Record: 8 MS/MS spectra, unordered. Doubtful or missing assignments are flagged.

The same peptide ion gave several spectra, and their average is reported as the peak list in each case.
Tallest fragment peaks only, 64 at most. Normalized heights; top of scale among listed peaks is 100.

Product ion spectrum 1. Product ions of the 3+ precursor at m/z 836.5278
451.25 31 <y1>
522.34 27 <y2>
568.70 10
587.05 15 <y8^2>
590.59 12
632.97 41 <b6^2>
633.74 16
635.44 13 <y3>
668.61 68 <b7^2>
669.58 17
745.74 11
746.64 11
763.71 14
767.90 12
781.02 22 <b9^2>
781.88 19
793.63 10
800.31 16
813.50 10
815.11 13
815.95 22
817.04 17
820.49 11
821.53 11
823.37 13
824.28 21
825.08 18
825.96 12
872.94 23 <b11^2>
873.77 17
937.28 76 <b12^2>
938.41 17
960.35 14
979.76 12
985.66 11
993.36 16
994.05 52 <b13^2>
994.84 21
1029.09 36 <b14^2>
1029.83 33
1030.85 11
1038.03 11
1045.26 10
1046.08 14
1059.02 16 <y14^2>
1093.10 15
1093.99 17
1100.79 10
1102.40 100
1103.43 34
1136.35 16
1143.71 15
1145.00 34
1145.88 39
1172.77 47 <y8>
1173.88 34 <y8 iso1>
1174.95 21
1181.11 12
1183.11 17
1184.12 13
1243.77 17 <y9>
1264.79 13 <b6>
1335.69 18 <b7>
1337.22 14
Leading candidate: (+304.21)-SVVK(+304.21)LEAPQLAQIAK(+304.21) (99%)
Calculated monoisotopic mass: 2506.5615 Da; Matched intensity: 39%; Backbone bonds with an ion: 8 of 14; From protein: ATP synthase subunit delta, chloroplastic (ATPD, Q9SSS9)

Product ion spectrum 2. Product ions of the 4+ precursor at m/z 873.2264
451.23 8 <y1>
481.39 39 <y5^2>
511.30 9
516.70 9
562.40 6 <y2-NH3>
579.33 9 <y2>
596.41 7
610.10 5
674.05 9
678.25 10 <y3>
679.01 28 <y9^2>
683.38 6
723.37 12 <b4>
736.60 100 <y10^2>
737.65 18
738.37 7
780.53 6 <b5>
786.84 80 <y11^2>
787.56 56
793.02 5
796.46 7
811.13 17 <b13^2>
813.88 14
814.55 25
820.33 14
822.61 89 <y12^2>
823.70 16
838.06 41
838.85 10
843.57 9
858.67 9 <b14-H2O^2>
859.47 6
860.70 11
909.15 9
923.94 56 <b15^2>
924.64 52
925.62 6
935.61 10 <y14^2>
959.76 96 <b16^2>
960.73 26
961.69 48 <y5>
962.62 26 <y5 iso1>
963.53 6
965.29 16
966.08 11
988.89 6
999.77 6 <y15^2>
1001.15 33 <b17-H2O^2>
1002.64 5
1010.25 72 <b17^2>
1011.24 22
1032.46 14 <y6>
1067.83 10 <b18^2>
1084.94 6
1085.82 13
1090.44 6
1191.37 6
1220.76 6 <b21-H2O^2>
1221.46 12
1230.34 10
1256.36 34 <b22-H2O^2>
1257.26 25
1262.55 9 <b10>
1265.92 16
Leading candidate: (+304.21)-SAFLGPDQAATEQLLATDPQVAPWVQK(+304.21) (99%)
Calculated monoisotopic mass: 3488.8765 Da; Matched intensity: 61%; Backbone bonds with an ion: 14 of 26; From protein: Thylakoid lumenal 29 kDa protein, chloroplastic (TL29, P82281)

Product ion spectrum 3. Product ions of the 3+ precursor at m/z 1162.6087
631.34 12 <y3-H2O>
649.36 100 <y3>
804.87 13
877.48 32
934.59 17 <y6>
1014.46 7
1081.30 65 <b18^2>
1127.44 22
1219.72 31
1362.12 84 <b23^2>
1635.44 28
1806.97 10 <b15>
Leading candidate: (+304.21)-C(+57.02)GGAVDDDMANIIVAQLLYLDAVDPTK(+304.21) (60%) / another sequence or form (40%)

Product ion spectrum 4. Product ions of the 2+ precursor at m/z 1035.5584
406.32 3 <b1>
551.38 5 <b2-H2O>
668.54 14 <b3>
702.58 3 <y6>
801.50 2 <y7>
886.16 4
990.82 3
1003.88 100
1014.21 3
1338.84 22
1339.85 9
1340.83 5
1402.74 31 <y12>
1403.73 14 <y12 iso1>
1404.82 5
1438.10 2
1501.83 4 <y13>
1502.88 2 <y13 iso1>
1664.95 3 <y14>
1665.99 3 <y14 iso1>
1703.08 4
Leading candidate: (+304.21)-TYVPEM(+15.99)VEVLIDSVR (90%)
Calculated monoisotopic mass: 2069.1021 Da; Matched intensity: 35%; Backbone bonds with an ion: 5 of 14

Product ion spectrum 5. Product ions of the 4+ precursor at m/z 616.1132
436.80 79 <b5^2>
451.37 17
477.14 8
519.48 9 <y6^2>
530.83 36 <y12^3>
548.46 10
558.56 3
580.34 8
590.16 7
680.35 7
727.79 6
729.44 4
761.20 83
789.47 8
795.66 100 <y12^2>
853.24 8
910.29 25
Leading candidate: (+304.21)-EPLDIAPGITLMDALK(+304.21)R (60%) / another sequence or form (40%)

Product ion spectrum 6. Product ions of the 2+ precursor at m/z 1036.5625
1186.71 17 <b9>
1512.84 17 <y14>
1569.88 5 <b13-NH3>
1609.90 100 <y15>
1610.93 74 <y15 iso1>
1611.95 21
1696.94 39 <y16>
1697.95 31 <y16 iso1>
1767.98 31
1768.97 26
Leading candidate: (+304.21)-ASPPTEEAVVATEPLTR (90%)
Calculated monoisotopic mass: 2071.1104 Da; Matched intensity: 79%; Backbone bonds with an ion: 4 of 16; From protein: Glutamate--cysteine ligase, chloroplastic (GSH1, P46309)

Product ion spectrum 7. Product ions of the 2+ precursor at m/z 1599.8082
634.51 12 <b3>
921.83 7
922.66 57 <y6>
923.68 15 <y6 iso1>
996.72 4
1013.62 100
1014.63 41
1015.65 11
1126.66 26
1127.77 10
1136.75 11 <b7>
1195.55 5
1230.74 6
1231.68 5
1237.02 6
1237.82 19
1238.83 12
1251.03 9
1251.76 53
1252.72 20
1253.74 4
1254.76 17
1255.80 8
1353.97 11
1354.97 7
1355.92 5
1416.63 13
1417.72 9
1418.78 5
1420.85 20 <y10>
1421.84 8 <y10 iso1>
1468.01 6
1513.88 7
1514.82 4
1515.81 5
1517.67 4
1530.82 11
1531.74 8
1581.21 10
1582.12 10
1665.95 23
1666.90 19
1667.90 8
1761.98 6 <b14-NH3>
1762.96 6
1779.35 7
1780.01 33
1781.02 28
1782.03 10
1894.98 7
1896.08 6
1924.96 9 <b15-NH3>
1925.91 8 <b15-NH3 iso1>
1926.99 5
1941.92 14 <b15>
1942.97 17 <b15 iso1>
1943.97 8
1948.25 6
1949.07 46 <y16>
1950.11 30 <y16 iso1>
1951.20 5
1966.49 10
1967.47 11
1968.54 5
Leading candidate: (+304.21)-SEIPEYLNGEVAGDYGYDPFGLGK(+304.21) (90%)
Calculated monoisotopic mass: 3197.6018 Da; Matched intensity: 27%; Backbone bonds with an ion: 6 of 23; From protein: Chlorophyll a-b binding protein CP26, chloroplastic (LHCB5, Q9XF89)

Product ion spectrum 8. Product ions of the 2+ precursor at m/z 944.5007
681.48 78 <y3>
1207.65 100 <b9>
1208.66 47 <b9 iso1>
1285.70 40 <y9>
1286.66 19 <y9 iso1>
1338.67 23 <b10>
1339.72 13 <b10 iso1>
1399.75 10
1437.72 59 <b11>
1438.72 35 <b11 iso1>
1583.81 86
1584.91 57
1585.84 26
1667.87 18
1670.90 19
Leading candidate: (+304.21)-NALSESEGDMVK(+304.21) (90%)
Calculated monoisotopic mass: 1886.9869 Da; Matched intensity: 66%; Backbone bonds with an ion: 4 of 11; From protein: Polyprotein of EF-Ts, chloroplastic (PETs, Q9SZD6)

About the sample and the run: The sample was taken from Arabidopsis thaliana. Ion dissociation was performed by CID. The fragment scans are low resolution (about ±0.5 m/z).